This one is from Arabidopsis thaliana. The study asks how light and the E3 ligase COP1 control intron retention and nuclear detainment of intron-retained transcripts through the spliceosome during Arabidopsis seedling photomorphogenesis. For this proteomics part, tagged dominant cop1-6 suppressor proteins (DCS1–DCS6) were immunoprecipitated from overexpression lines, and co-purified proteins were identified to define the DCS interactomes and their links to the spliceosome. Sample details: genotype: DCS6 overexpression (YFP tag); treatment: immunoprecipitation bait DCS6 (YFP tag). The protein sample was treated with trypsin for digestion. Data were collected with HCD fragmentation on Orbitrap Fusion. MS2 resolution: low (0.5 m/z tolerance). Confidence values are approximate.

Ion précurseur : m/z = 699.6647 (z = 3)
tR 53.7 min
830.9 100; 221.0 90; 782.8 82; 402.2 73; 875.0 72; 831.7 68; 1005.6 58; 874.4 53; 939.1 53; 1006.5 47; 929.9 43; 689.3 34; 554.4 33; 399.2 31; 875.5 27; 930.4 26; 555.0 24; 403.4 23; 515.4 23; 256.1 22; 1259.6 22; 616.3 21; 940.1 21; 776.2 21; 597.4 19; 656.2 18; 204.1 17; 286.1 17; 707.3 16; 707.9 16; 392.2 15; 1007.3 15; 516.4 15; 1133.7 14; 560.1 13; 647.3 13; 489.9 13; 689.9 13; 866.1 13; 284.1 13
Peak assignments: 204.1 y2 | 402.2 y4 | 515.4 y5 | 616.3 y6 | 1005.6 y9 | 1133.7 y10 | 689.3 y12^2+ | 830.9 y14^2+ | 554.4 y14^3+ | 874.4 y15^2+ | 939.1 y16^2+ | 221.0 b2 | 782.8 y13^2+ or b13-18^2+ | 403.4 y4 isotope | 1006.5 y9 isotope
Best candidate: GYESPWDEKPYETLPTGK
Confidence: 99%
Formula: C96H137N21O32; Calculated mass: 2095.9739 Da; Precursor mass error: -0.8 ppm; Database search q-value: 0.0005; Residues whose order the peaks leave open: G1-Y2, P5-W6, D7-E8, P10-E12, P15-T16, G17-K18